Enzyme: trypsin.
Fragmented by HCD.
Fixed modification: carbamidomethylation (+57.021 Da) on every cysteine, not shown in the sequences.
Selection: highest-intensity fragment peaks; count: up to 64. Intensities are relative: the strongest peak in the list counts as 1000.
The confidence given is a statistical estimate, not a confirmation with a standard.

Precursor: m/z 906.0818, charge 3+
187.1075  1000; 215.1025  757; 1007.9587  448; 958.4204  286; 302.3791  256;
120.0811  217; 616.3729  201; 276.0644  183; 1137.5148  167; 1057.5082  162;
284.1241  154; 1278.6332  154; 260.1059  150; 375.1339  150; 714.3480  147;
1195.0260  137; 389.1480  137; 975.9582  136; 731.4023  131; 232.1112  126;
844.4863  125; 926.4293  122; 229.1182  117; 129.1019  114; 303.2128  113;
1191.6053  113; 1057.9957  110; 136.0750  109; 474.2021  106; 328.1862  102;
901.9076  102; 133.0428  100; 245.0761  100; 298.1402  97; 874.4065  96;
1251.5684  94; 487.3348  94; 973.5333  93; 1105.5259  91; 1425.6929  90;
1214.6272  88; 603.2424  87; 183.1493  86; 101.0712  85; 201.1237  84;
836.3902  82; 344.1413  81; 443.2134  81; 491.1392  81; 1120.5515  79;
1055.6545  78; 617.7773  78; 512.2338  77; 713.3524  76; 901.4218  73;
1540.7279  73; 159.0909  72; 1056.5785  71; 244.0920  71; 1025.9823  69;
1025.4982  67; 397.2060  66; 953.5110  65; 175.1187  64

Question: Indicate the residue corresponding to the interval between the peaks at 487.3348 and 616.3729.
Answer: The match is glutamate (E): gap 129.0381, residue mass 129.0426.

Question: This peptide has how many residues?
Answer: A total of 23 residues.

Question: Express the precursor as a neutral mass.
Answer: 2715.224 Da = 3 × (m/z − 1.00728).

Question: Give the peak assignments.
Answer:
- 120.0811: imm. F
- 129.1019: y1-H2O
- 133.0428: imm. C(cam)
- 187.1075: a2
- 201.1237: internal LD-CO
- 215.1025: b2
- 229.1182: internal LD
- 232.1112: internal CV-CO
- 245.0761: internal DE
- 260.1059: internal CV
- 276.0644: internal DC
- 303.2128: y2
- 328.1862: b3
- 344.1413: internal VDE
- 375.1339: internal DCV
- 389.1480: internal LDC
- 443.2134: b4
- 474.2021: internal DCVV
- 487.3348: y4
- 491.1392: internal DEMD
- 603.2424: b5
- 616.3729: y5
- 713.3524: y12^2+
- 731.4023: y6
- 836.3902: y14^2+
- 844.4863: y7
- 926.4293: y16-CH4SO^2+
- 958.4204: y16^2+
- 973.5333: y8
- 975.9582: y17-CH4SO^2+
- 1007.9587: y17^2+
- 1056.5785: y9-CH4SO
- 1120.5515: y9
- 1137.5148: y19^2+
- 1191.6053: y10
- 1195.0260: y20^2+
- 1214.6272: y11-CH4SO
- 1251.5684: y21^2+
- 1278.6332: y11
- 1425.6929: y12
- 1540.7279: y13

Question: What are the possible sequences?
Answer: DVLDCVVDEMDFSAM(+15.99)ELDEALRK
Confidence: fairly confident

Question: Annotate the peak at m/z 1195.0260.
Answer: m/z 1195.0260 is assigned as y20^2+, that is, the last 20 residues (DCVVDEMDFSAMELDEALRK), charge 2+.

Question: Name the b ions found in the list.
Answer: b2, b3, b4 and b5.

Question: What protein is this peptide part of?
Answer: IQ motif and SEC7 domain-containing protein 1 (Iqsec1, Q8R0S2, Mus musculus), residues 586 to 608 (shared; other genes: 1).